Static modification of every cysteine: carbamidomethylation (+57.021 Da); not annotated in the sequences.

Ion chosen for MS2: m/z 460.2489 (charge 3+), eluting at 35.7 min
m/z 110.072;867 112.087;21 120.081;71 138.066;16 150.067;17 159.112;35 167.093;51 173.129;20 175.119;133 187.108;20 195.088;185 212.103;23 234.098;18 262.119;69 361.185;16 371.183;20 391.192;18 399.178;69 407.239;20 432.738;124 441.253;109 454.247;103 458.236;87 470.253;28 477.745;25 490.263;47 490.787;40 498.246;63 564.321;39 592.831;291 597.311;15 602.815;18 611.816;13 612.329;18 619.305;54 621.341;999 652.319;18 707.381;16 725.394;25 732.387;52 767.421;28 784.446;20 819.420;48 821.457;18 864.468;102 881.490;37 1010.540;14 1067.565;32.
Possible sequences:
- HGGFVPGIRPGER [very strong]
Elemental formula: C61H95N21O16
Precursor error: -1.2 ppm
Matched intensity: 87%
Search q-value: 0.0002
Source protein: Protein translocase subunit SecY (secY, A0ABX6EII0)
Neutral mass: 1377.725 Da
Order not shown by the fragments: I8-R9, G11-E12
Fragment ions: {"y12^2": 621.341, "immonium H": 110.072, "y11^2": 592.831, "b2": 195.088, "y1": 175.119, "y8-NH3^2": 432.738, "y8^2": 441.253, "precursor-H2O^3": 454.247, "y8-NH3": 864.468, "y4": 458.236, "immonium F": 120.081, "b4": 399.178, "GGF internal": 262.119, "b5": 498.246, "a2": 167.093, "y9^2": 490.787, "y10^2": 564.321, "y8": 881.490, "a5": 470.253, "y7-NH3": 767.421, "immonium R-NH3": 112.087, "a4": 371.183, "y7": 784.446, "b3-H2O": 234.098, "b7": 652.319, "b12^2": 602.815, "y3": 361.185, "y5-NH3": 597.311}
Apparently also in the isolation window: VSLEVSER (2+, m/z 459.75): b2 187.108, y3 391.192, y4 490.263, y5 619.305, y6 732.387, y7 819.420

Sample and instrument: Organism: Methylocystis hydrogenophila. Experimental condition: strain: SC2; material: cells. Proteins were subjected to digestion with trypsin. Which instrument? Q Exactive.